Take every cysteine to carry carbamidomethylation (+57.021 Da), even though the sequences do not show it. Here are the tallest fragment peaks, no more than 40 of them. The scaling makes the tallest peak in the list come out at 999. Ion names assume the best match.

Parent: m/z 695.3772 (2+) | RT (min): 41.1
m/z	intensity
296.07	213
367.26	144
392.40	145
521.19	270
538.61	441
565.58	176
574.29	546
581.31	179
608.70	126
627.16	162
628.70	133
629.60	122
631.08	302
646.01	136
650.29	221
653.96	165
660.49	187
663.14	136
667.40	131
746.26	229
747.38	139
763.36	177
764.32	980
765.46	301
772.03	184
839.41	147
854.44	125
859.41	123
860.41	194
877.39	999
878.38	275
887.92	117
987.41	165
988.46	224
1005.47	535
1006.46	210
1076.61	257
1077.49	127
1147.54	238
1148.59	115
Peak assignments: y4 at 521.19 | y5 at 650.29 | y6 at 764.32 | y7 at 877.39 | y8 at 1005.47 | y9 at 1076.61 | y9(2+) at 538.61 | y10 at 1147.54 | y10(2+) at 574.29 | y11(2+) at 631.08 | y7-H2O at 859.41 | y7-NH3 at 860.41 | y8-NH3 at 988.46 | b3-H2O at 296.07 | y6 13C at 765.46 | y7 13C at 878.38 | y8 13C at 1006.46 | y9 13C at 1077.49 | y10 13C at 1148.59
Plausible peptides:
1. ELAAQLNEEAK[Label:13C(6)15N(2)]R[Label:13C(6)15N(4)]: very high, 99%
Molecular formula: C45[13C]12H98N12[15N]6O21; Error: +1.4 ppm; Explained intensity: 67%; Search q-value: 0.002; Species: Homo sapiens; Neutral mass: 1388.740 Da

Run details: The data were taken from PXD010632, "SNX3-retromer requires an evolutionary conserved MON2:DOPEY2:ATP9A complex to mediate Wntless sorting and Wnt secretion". Sample organism: Homo sapiens. The sample: strain: RPE-1; material: cell lysate; extract: GFP nanotrap immunoprecipitation; silac channels: GFP (light), GFP-SNX3 (medium), GFP-SNX12 (heavy). The proteins underwent trypsin digestion. Fragment spectra were generated by CID and measured on LTQ Orbitrap Velos. MS2 resolution: low (0.5 m/z tolerance).